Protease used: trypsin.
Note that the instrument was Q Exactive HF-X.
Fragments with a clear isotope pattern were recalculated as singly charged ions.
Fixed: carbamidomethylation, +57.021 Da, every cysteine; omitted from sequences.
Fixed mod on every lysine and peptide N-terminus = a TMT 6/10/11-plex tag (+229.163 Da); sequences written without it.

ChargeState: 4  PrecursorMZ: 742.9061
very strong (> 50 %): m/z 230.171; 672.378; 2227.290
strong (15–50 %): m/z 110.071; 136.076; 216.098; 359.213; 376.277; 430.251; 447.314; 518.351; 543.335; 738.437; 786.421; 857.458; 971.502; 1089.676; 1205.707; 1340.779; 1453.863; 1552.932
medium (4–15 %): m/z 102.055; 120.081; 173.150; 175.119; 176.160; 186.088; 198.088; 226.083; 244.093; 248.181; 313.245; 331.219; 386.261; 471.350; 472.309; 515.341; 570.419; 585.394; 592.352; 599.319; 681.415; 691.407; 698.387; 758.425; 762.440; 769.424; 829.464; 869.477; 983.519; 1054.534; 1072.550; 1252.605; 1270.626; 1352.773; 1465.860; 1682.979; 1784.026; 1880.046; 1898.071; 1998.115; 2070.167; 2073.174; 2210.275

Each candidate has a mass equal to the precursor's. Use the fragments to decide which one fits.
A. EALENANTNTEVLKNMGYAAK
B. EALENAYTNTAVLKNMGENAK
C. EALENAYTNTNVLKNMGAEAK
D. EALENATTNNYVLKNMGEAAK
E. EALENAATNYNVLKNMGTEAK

Best fit: A

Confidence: 99%
Peak identities: imm E (102.055), imm Y (136.076), NA internal (186.088), NT-H2O internal (198.088), NT internal (216.098), EN-H2O internal (226.083), tag ion (230.171), EN internal (244.093), a1 (331.219), b1 (359.213), y1 (376.277), b2 (430.251), y2 (447.314), LK internal (471.350), KN internal (472.309), a3 (515.341), y3 (518.351), b3 (543.335), VLK internal (570.419), LKN internal (585.394), b4 (672.378), y4 (681.415), y5 (738.437), a5 (758.425), b5 (786.421), a6 (829.464), b6 (857.458), y6 (869.477), b7 (971.502), y7 (983.519), b8-H2O (1054.534), b8 (1072.550), y8 (1340.779), y9 (1453.863), y10 (1552.932), y13-NH3 (1880.046), y14 (1998.115)